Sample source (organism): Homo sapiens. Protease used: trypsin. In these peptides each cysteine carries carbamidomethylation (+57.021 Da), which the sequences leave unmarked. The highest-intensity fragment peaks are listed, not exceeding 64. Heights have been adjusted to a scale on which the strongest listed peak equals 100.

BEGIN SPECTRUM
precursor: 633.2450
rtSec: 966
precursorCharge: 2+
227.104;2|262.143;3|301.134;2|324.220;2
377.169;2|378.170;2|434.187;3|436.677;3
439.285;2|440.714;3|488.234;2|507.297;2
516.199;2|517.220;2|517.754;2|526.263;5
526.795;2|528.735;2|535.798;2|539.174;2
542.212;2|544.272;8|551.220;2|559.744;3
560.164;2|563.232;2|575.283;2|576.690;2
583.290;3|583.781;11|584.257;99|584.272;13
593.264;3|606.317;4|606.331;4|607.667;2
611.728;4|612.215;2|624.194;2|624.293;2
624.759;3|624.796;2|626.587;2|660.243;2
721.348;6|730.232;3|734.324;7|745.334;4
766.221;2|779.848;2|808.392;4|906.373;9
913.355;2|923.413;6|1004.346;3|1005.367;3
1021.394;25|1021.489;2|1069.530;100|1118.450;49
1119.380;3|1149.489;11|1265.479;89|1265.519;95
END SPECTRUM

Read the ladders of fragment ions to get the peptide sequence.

The neutral mass calculated from the precursor m/z 633.2450 and charge 2+ is 1264.475 Da.

Reading the y ions from the C-terminus, with water plus a proton (19.018) as the start:
y2 262.143: +243.125 = perhaps D + K, or R + S (order unknown)
y3 377.169: +115.026 = D
y4 434.187: +57.018 = G
y5 563.232: +129.045 = E
y6 730.232: +167.000 = S(+79.97)
From the last y ion up to MH+: 535.25 = a stretch of undetermined residues

b series, N-terminal residue first, counted from a proton (1.007):
b? 1004.346: +1003.339 = a stretch of undetermined residues
b? 1119.380: +115.034 = D
From: last b ion; to: whole peptide (MH+ - H2O); difference: 128.09 = K

Result: <535.25>S(+79.97)EGDDK, incomplete where a mass is shown.

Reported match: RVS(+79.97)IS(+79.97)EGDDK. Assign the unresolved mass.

535.25 Da is RVS(+79.97)I, whose residues add up to 535.252.
The peptide's calculated mass is 1264.474 Da.

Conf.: very high
Matched peaks:
262.143 y2
377.169 y3
434.187 y4
563.232 y5
730.232 y6
1004.346 b8
1119.380 b9
745.334 y7-98
734.324 b6-98
906.373 b8-98
1021.394 b9-98
584.257 precursor-98(2+)
1265.479 precursor